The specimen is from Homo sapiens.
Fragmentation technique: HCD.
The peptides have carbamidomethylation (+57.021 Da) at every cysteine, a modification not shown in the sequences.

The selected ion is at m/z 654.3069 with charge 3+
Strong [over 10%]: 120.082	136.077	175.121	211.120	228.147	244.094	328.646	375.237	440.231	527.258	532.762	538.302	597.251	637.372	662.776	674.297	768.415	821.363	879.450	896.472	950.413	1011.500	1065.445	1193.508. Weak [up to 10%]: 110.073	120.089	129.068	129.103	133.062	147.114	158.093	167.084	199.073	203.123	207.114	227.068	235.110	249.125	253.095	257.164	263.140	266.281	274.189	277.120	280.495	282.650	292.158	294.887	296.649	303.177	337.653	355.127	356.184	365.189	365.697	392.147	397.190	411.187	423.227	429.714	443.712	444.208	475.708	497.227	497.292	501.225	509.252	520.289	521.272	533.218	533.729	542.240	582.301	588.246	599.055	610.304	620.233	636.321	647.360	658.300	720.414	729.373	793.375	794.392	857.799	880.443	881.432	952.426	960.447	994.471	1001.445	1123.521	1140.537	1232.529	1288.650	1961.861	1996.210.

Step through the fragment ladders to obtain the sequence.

The precursor is at m/z 654.3069, its charge is 3+, and its neutral mass is 1959.899 Da.

Take water plus a proton (19.018) as the start and read the y series from the C-terminus:
y1 175.121: +156.103 = R
y2 274.189: +99.068 = V
y3 375.237: +101.048 = T
y4 538.302: +163.065 = Y
y5 637.372: +99.070 = V
y6 768.415: +131.043 = M
y7 896.472: +128.057 = Q
y8 1011.500: +115.028 = D
y9 1140.537: +129.037 = E
From the last y ion to the intact peptide (MH+): 820.37 = a gap of unknown composition

b ions in order from the N-terminus, measured from a proton (1.007):
b2 228.147: +227.140 = possibly A + R, or L/I + N, or Q + V (order not shown)
b4 440.231: +212.084 = possibly D + P (order not shown)
b5 527.258: +87.027 = S
b6 674.297: +147.039 = M(+15.99)
b7 821.363: +147.066 = F
b8 950.413: +129.050 = E
b9 1065.445: +115.032 = D
b10 1193.508: +128.063 = Q

So far the sequence reads (227.140 Da)(212.084 Da)SM(ox)FEDQMVYTVR, with masses in place of the unread parts.

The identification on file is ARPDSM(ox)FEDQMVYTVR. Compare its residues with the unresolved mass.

227.140: AR, 227.138 by calculation
212.084: PD, 212.080 by calculation
Its calculated mass is 1959.882 Da, and the precursor gives 1959.899.

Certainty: 0.99
Ion assignments:
  120.08 imm(F)
  136.08 imm(Y)
  158.09 y1-17
  175.12 y1
  211.12 b2-17
  228.15 b2
  244.09 internal DQ
  249.13 internal FE-28
  257.16 y2-17
  263.14 internal VY
  274.19 y2
  277.12 internal FE
  328.65 b6-18^2
  337.65 b6^2
  375.24 y3
  392.15 internal FED
  411.19 b7^2
  440.23 b4
  475.71 b8^2
  509.25 b5-18
  520.29 y4-18
  521.27 y4-17
  527.26 b5
  533.22 b9^2
  538.30 y4
  588.25 b10-18^2
  597.25 b10^2
  637.37 y5
  662.78 b11^2
  674.30 b6
  768.42 y6
  793.38 a7
  821.36 b7
  879.45 y7-17
  896.47 y7
  950.41 b8
  994.47 y8-17
  1001.45 b9-64
  1011.50 y8
  1065.45 b9
  1123.52 y9-17
  1140.54 y9
  1193.51 b10